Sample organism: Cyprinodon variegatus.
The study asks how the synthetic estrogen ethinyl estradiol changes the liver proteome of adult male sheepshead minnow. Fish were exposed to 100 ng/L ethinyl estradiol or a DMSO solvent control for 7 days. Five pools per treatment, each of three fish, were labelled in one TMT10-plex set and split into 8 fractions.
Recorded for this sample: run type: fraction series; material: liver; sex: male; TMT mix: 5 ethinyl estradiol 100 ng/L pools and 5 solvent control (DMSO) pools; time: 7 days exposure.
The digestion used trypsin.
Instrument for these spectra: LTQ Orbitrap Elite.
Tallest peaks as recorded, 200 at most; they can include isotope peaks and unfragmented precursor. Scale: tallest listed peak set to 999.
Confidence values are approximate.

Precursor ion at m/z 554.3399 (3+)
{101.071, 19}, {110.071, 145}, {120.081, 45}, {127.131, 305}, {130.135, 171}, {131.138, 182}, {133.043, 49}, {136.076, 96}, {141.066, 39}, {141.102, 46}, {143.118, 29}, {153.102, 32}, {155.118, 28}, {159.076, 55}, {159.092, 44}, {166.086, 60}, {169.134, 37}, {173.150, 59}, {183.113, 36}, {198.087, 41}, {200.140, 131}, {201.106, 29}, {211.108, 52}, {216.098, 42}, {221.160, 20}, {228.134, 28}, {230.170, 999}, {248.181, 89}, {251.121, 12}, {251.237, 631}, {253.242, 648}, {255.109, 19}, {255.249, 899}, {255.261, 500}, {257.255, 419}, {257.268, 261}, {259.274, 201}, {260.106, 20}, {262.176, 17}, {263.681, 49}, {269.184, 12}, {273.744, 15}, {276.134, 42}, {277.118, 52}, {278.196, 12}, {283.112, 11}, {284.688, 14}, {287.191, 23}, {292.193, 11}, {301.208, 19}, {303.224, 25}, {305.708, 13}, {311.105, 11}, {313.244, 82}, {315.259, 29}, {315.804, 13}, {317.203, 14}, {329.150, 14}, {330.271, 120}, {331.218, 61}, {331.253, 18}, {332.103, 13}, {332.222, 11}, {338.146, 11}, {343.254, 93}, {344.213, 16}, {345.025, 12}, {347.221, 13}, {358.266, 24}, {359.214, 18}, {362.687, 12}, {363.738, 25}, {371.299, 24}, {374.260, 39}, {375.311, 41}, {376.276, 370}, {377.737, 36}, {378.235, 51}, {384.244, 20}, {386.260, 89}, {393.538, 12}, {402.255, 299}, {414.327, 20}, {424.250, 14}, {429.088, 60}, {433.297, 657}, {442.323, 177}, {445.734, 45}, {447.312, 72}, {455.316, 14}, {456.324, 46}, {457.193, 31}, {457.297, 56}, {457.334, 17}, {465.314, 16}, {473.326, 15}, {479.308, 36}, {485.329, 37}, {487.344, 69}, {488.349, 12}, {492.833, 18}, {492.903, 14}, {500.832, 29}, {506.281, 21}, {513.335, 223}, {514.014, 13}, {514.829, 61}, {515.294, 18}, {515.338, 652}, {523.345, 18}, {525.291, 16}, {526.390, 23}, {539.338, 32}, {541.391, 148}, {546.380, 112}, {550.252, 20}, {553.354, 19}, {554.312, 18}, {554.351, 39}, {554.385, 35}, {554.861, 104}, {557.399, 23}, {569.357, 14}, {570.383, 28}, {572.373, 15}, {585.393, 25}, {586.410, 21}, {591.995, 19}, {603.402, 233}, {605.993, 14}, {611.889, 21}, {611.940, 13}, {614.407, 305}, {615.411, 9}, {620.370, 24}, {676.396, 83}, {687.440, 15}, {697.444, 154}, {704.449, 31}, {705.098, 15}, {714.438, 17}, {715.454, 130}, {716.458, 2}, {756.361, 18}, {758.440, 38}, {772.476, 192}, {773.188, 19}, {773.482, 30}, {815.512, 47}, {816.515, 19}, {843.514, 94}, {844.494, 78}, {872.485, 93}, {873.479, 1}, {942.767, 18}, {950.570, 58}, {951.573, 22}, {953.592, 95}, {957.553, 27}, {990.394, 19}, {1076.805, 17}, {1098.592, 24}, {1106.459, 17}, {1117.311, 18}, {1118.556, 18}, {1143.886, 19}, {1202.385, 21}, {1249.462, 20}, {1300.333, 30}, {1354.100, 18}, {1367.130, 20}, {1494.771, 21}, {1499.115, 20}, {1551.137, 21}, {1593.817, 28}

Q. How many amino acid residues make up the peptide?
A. 13 residues.

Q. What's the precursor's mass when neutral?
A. Taking the proton mass 1.00728 off the m/z and then multiplying by 3 gives 1659.998 Da.

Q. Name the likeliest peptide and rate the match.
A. [+229.1629]-TAIVTGANTGIGK[+229.1629]
Match confidence: confident, 99%

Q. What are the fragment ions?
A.
376.28: y1
433.30: y2
546.38: y3
603.40: y4
704.45: y5
331.22: b1
402.26: b2
515.34: b3
614.41: b4
715.45: b5
772.48: b6
843.51: b7
957.55: b8
358.27: y1-H2O
585.39: y4-H2O
344.21: y5-NH3 2+
515.29: y9-H2O 2+
384.24: b2-H2O
697.44: b5-H2O
1098.59: b10-NH3
303.22: a1
374.26: a2
487.34: a3
586.41: a4
228.13: GIG internal
230.17: intact tag
127.13: tag reporter
130.14: tag reporter
131.14: tag reporter
332.22: b1 isotope
488.35: a3 isotope
615.41: b4 isotope
716.46: b5 isotope
773.48: b6 isotope

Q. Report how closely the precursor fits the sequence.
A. The error is +3.2 ppm relative to the theoretical m/z of 554.3381.